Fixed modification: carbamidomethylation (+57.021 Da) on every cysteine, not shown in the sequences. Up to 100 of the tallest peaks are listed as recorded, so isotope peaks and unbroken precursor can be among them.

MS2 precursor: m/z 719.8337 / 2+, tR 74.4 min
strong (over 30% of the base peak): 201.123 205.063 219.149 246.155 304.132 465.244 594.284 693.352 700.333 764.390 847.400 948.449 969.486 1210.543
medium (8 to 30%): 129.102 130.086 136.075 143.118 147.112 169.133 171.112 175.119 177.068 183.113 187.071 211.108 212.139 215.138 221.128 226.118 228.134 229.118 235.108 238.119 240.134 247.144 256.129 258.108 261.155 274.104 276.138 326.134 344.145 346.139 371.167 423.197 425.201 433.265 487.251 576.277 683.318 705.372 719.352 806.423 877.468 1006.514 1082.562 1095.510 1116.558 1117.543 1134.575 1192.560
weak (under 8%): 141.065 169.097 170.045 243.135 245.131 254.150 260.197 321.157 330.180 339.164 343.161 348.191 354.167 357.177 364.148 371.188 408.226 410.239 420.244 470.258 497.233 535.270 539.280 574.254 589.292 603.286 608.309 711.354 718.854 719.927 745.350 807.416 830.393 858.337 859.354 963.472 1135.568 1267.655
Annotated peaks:
- 700.333: y6
- 847.400: y7
- 948.449: y8
- 201.123: a2
- 1210.543: y10
- 246.155: y2
- 1095.510: y9
- 175.119: y1
- 326.134: b3-H2O
- 211.108: b2-H2O
- 346.139: internal DFT-H2O
- 683.318: y6-NH3
- 229.118: b2
- 344.145: b3
- 603.286: y5
- 574.254: b5-H2O
- 364.148: internal DFT
Peptide matches:
#1 EVDFTFPNQDAR - 0.99
Precursor mass error: +0.3 ppm
Share of listed intensity explained: 27%
Bond coverage: 8 of 11
From protein: Uncharacterized protein (g.39200, A0A1B6FI17)
Position in protein: 91-102
Neutral mass: 1437.653 Da
Another precursor seems to contribute: M[Oxidation]GVQEIAVEGFNK (2+, m/z 719.35): y1 147.112, b2 205.063, y2 261.155, b3 304.132, y3 408.226, y4 465.244, y5 594.284, y6 693.352, b7 745.350, y7 764.390, y8 877.468, y9 1006.514, y10 1134.575

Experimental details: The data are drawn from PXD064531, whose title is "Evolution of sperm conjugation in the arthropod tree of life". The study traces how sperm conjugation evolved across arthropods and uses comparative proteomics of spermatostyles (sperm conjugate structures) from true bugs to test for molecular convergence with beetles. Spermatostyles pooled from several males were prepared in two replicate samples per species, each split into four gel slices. Experimental condition: organism: Cuerna striata; material: spermatostyles (pooled from several males); extract: SDS-PAGE gel slice, in-gel tryptic digest; fraction: gel slice 2. The digesting enzyme was trypsin. The spectra were recorded on Orbitrap Fusion Lumos.